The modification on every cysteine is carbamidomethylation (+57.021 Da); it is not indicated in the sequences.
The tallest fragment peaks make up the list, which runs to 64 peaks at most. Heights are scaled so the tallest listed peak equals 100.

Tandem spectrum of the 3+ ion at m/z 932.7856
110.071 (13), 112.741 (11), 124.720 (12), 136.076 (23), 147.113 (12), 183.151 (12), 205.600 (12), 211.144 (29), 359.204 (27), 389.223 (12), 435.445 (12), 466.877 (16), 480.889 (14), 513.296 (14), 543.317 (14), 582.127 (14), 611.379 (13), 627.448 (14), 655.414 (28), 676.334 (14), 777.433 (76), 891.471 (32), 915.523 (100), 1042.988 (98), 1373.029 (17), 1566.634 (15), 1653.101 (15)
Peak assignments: 110.071 (immonium H), 359.204 (y3), 389.223 (y7++), 543.317 (y5), 777.433 (y7), 891.471 (y8), 1566.634 (b14)
Possible peptides: {"[-17.0265]-QEDMPFNHDGISPDLIINPHAIPSR": "60%"}

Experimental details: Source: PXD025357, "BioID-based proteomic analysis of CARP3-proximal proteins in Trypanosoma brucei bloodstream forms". Sample origin: Trypanosoma brucei. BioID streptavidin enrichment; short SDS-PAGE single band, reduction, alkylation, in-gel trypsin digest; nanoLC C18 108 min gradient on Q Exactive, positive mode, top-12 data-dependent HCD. Conditions of this sample: material: cells; time: bloodstream form. Protein digestion was performed with trypsin. The data come from Q Exactive. Where isotope peaks gave a fragment's charge, it was converted to its singly charged m/z.